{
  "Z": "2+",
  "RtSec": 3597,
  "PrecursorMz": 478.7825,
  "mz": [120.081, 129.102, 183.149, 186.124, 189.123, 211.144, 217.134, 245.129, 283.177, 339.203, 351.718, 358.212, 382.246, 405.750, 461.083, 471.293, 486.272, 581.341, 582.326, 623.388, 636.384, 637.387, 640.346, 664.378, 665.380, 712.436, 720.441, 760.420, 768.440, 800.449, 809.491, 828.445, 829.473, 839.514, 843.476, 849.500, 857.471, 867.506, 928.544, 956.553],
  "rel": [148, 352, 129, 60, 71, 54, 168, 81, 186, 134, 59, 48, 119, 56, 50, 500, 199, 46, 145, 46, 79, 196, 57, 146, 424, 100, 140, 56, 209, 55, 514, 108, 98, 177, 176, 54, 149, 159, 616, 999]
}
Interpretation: FPLQPGKVA
Confidence: 0.99
Modifications: none
Elemental formula: C46H73N11O11
Share of listed intensity explained: 57%
Cleavages seen: 7 of 8
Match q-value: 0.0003
Taxon: Homo sapiens
Neutral mass: 955.550 Da
Matched peaks:
189.123,y2 +VA
471.293,y5 +PGK
712.436,y7 +LQ
809.491,y8 +P
245.129,b2 +FP
358.212,b3 +L
486.272,b4 +Q
640.346,b6 +PG
768.440,b7 +K
867.506,b8 +V
582.326,y6-NH3
849.500,b8-H2O
217.134,a2
839.514,a8
956.553,prec
283.177,internal PGK
339.203,internal PLQ
382.246,internal PGKV
120.081,Imm-F

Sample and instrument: In terms of species, the sample is from Homo sapiens. Sample conditions: material: primary tumor tissue (colon); clinical group: colorectal adenocarcinoma; extract: HLA class I peptides (W6/32 immunoprecipitation). Enzyme: none (no digestion step). Instrument | Orbitrap Ascend.